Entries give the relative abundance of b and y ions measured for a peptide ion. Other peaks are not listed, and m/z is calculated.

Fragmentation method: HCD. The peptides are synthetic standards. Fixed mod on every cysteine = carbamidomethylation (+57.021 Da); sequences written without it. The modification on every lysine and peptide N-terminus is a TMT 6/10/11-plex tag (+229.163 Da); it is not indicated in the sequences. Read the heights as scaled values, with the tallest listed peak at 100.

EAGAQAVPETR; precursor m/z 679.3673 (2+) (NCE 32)
<175.119, 24> = y1
<276.167, 100> = y2
<359.213, 36> = b1
<405.209, 2> = y3
<430.250, 17> = b2
<487.271, 9> = b3
<502.262, 38> = y4
<558.308, 14> = b4
<601.330, 8> = y5
<672.367, 12> = y6
<686.367, 22> = b5
<757.404, 49> = b6
<800.426, 8> = y7
<856.473, 89> = b7
<871.463, 5> = y8
<928.485, 19> = y9
<999.522, 31> = y10
<1082.568, 39> = b9
<1183.616, 7> = b10

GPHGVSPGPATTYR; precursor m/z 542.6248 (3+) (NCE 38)
<175.119, 5> = y1
<261.155, 53> = b3 2+
<287.192, 9> = b1
<289.666, 100> = b4 2+
<338.182, 2> = y2
<339.200, 13> = b5 2+
<354.687, 15> = y6 2+
<382.716, 18> = b6 2+
<384.244, 9> = b2
<431.243, 2> = b7 2+
<431.725, 14> = y8 2+
<439.230, 3> = y3
<459.753, 3> = b8 2+
<475.241, 2> = y9 2+
<521.303, 10> = b3
<540.278, 7> = y4
<578.325, 15> = b4
<611.315, 6> = y5
<677.393, 8> = b5
<708.367, 13> = y6
<764.425, 6> = b6
<765.389, 20> = y7
<862.442, 23> = y8
<949.474, 11> = y9
<1048.542, 1> = y10
<1105.564, 2> = y11

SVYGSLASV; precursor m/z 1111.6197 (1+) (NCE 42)
<205.118, 2> = y2
<317.202, 100> = b1
<416.271, 46> = b2
<579.334, 21> = b3
<636.355, 28> = b4
<723.387, 22> = b5
<836.472, 4> = b6
<907.509, 1> = b7